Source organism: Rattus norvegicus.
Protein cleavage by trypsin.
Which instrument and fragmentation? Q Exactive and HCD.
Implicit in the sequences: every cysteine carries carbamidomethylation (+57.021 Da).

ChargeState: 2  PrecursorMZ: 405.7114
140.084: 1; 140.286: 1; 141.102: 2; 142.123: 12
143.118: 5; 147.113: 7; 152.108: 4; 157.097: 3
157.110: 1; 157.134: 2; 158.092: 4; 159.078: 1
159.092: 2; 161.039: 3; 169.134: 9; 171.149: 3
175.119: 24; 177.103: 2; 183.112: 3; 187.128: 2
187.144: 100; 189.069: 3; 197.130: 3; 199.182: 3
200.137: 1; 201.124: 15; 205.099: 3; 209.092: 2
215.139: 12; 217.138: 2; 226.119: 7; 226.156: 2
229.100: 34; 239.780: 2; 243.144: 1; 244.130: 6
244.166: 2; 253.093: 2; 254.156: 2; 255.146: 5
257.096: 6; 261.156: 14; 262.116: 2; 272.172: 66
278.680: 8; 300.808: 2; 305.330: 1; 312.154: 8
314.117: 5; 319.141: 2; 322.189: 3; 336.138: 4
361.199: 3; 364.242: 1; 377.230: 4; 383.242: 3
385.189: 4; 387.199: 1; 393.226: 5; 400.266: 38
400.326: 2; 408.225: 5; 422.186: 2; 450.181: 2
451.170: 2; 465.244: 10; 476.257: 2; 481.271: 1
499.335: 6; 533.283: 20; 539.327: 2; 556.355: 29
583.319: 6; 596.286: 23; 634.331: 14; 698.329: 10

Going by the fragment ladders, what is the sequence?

The neutral mass calculated from the precursor m/z 405.7114 and charge 2+ is 809.408 Da.

Here is the y series, read from the C-terminus and starting from water plus a proton (19.018):
y1 147.113: +128.095 = K
y2 261.156: +114.043 = N
y3 408.225: +147.069 = F
y4 465.244: +57.019 = G
y5 596.286: +131.042 = M
Last y ion to whole peptide (MH+): 214.13 = a gap consistent with L/I + T

These singly charged ions give only part of the sequence: [gap 214.13]MGFNK.

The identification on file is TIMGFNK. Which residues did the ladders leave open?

214.13 = TI (calculated 214.132)
The peptide's calculated mass is 809.411 Da.

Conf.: high, 99%
Annotated peaks:
y1: 147.113
a2: 187.144
b2-H2O: 197.130
b2: 215.139
y2-H2O: 243.144
y2-NH3: 244.130
y2: 261.156
GFN internal: 319.141
MGF internal: 336.138
b4-H2O: 385.189
y3: 408.225
MGFN internal: 450.181
y4: 465.244
y5: 596.286